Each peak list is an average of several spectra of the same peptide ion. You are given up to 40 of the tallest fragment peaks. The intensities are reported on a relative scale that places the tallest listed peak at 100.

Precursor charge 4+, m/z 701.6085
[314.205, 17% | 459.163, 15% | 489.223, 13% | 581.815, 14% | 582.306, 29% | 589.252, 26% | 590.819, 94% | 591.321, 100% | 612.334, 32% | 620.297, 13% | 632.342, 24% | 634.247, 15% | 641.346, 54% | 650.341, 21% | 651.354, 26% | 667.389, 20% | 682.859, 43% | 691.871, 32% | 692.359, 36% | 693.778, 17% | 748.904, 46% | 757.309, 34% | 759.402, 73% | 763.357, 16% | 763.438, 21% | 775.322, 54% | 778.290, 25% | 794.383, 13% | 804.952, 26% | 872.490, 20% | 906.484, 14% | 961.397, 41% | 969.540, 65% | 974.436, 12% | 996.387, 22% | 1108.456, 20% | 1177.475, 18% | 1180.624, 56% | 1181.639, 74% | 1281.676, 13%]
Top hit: IADASGMEWFSIITTPNPIFSHLAGK
Confidence: 90%
PTMs: none; Matched intensity: 72%
Peak annotations:
314.205: int. SII
581.815: y11-H2O^2
582.306: y11-NH3^2
590.819: y11^2
591.321: y11^2 isotope
612.334: y6
632.342: y12-H2O^2
641.346: y12^2
682.859: y13-H2O^2
691.871: y13^2
757.309: b8-H2O
759.402: y7
775.322: b8
804.952: y15^2
872.490: y8
961.397: b9
969.540: y9
1108.456: b10
1177.475: b11-H2O
1180.624: y11
1181.639: y11 isotope
1281.676: y12

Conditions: The sample is from Zea mays. The peptide ions were fragmented by CID.